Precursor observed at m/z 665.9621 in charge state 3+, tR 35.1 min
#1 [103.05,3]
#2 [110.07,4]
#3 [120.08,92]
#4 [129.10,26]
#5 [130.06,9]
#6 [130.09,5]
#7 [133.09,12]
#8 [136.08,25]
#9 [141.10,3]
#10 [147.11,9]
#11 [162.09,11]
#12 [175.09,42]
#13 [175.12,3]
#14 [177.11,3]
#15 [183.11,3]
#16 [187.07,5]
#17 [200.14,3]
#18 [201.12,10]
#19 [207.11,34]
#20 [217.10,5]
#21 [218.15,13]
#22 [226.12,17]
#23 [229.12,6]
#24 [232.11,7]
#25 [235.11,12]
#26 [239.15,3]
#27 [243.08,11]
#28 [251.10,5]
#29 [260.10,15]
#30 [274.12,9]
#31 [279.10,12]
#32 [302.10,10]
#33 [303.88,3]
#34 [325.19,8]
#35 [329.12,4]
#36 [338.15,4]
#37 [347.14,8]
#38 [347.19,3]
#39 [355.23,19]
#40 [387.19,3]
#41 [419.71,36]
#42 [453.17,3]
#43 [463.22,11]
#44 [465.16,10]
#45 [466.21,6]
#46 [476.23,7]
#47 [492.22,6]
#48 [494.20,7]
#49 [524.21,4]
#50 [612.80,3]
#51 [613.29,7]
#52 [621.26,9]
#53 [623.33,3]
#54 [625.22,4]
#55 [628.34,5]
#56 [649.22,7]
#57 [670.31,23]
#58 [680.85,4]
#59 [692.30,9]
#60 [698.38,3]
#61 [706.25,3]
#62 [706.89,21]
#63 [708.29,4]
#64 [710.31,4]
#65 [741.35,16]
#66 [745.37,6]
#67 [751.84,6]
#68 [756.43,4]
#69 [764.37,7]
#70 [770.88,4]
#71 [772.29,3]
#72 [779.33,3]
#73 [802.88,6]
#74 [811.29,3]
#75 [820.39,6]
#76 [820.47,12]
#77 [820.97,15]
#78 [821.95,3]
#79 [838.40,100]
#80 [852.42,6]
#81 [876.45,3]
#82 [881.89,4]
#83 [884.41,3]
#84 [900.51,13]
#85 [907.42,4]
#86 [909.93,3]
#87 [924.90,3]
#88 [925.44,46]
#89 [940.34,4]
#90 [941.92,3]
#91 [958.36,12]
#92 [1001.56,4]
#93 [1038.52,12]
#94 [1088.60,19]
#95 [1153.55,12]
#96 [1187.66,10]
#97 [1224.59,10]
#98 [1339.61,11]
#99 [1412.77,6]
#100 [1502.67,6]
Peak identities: y1+ +K at 147.11 | y2+ +A at 218.15 | y3+ +E at 347.19 | y4+ +E at 476.23 | y5+ +H at 613.29 | y6+ +G at 670.31 | y7+ +A at 741.35 | y8+ +P at 838.40 | y8++ at 419.71 | y9+ +S at 925.44 | y9++ at 463.22 | y10+ +L at 1038.52 | y11+ +D at 1153.55 | y12+ +A at 1224.59 | y12++ at 612.80 | y13+ +D at 1339.61 | y14+ +Y at 1502.67 | y14++ at 751.84 | y17++ +SGW(ox) at 924.90 | b2+ +FS at 235.11 | b4+ +GW(ox) at 494.20 | b6+ +YD at 772.29 | b8+ +AD at 958.36 | y1-H2O+ at 129.10 | y1-NH3+ at 130.09 | y2-H2O+ at 200.14 | y2-NH3+ at 201.12 | y8-H2O+ at 820.39 | y9-H2O+ at 907.42 | b2-H2O+ at 217.10 | b3-H2O+ at 274.12 | b8-H2O+ at 940.34 | a2+ at 207.11 | a4+ at 466.21 | internal-DA at 187.07 | internal-PAG at 226.12 | internal-DL at 229.12 | internal-GW(ox)-CO at 232.11 | internal-YD-CO at 251.10 | internal-GW(ox) at 260.10 | internal-YD at 279.10 | internal-DAD at 302.10 | internal-SGW(ox)-H2O at 329.12 | internal-SGW(ox) at 347.14 | internal-ADLS at 387.19 | internal-GHEE at 453.17 | internal-YDAD at 465.16 | internal-PAGHE at 492.22 | internal-PAGHEE at 621.26 | imm(H) at 110.07 | imm(F) at 120.08 | imm(Y) at 136.08
Sequences that fit:
- FSGW(ox)YDADLSPAGHEEAK (75%)
Measured neutral mass: 1994.864 Da

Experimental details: The sample was prepared from Homo sapiens. Experimental condition: material: right atrium biopsy; clinical group: mitral valve regurgitation; fraction: 7. Digestion: trypsin. MS2 spectra: HCD, acquired on Q Exactive.